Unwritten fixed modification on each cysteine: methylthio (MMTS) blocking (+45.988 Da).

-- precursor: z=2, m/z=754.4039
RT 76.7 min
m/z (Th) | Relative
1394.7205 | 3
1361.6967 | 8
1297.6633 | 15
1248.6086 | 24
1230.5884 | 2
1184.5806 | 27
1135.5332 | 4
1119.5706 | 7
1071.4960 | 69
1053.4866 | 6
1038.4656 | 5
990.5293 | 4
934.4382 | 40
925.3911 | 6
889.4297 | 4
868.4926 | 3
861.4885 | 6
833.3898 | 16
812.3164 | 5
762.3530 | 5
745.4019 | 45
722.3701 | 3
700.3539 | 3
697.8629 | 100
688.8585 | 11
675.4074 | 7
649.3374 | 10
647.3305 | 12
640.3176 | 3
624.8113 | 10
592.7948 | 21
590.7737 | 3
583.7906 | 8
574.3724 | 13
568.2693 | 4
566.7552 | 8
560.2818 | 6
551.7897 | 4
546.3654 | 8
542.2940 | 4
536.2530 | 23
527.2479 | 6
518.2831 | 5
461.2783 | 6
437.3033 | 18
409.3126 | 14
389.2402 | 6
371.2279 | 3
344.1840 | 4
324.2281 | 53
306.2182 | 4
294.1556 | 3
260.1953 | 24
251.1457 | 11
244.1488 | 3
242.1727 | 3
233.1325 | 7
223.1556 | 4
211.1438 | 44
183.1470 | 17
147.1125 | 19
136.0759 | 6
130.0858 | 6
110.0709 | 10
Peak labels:
mz,ion
147.1125,y1
260.1953,y2
389.2402,y3
518.2831,y4
647.3305,y5
762.3530,y6
833.3898,y7
934.4382,y8
1071.4960,y9
536.2530,y9^2
1184.5806,y10
592.7948,y10^2
1297.6633,y11
649.3374,y11^2
1394.7205,y12
697.8629,y12^2
211.1438,b2
324.2281,b3
574.3724,b5
861.4885,b8
990.5293,b9
1119.5706,b10
1248.6086,b11
624.8113,b11^2
1361.6967,b12
130.0858,y1-NH3
371.2279,y3-H2O
1053.4866,y9-H2O
527.2479,y9-H2O^2
583.7906,y10-H2O^2
688.8585,y12-H2O^2
306.2182,b3-H2O
183.1470,a2
745.4019,p-H2O^2
110.0709,imm. H
Shortlist:
* LPIIHTADEEELK (99%)
PTMs: none; Monoisotopic mass: 1506.7930 Da; Mass error: +0.2 ppm; Cleavages seen: 12 of 12; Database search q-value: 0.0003; Protein match: Nucleosome assembly protein 1-like 1 (HPBE_LOCUS6698, A0A183FIH4); Species: Heligmosomoides polygyrus

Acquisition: The sample is from Heligmosomoides polygyrus bakeri. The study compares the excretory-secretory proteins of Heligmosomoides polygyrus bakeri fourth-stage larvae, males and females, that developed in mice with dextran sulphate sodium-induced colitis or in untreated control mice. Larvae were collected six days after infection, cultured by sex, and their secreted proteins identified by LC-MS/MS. Sample conditions: material: excretory-secretory products; time: L4 stage (6 days post infection). enzyme=trypsin. Instrument used: LTQ Orbitrap Elite.